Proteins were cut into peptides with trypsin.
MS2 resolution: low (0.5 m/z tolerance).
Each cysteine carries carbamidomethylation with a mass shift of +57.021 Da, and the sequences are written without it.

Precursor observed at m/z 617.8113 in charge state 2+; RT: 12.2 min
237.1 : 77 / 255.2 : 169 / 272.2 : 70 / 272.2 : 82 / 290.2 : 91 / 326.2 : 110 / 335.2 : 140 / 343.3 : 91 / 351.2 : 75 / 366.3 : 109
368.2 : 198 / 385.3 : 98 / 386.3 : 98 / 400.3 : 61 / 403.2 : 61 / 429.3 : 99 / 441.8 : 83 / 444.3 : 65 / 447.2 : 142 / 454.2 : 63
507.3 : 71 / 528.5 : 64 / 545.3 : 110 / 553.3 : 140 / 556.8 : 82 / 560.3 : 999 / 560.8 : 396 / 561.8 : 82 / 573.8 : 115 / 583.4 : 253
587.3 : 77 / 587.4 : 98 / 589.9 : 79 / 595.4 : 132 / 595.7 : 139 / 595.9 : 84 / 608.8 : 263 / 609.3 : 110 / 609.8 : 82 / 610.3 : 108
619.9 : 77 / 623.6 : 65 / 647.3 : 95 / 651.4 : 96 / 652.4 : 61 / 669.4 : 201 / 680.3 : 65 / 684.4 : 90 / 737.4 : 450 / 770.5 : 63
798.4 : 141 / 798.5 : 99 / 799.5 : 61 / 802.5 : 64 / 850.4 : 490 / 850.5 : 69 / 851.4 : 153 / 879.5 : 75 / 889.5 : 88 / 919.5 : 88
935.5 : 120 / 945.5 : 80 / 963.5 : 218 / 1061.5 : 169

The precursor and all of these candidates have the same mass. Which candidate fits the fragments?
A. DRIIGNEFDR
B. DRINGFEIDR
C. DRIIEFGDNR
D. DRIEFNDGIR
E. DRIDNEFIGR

The answer is A, DRIIGNEFDR. How many b and y ions match? 12 for A, 9 for B, 6 for C, 6 for D and 6 for E.

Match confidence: very strong, 99%
Fragment matches:
255.2 → b2-NH3
272.2 → b2
290.2 → y2
335.2 → b6^2
368.2 → b3-NH3
385.3 → b3
560.3 → y9^2
608.8 → p-H2O^2
651.4 → b6-H2O
669.4 → b6
680.3 → y5
737.4 → y6
770.5 → a7
798.4 → b7
850.4 → y7
963.5 → y8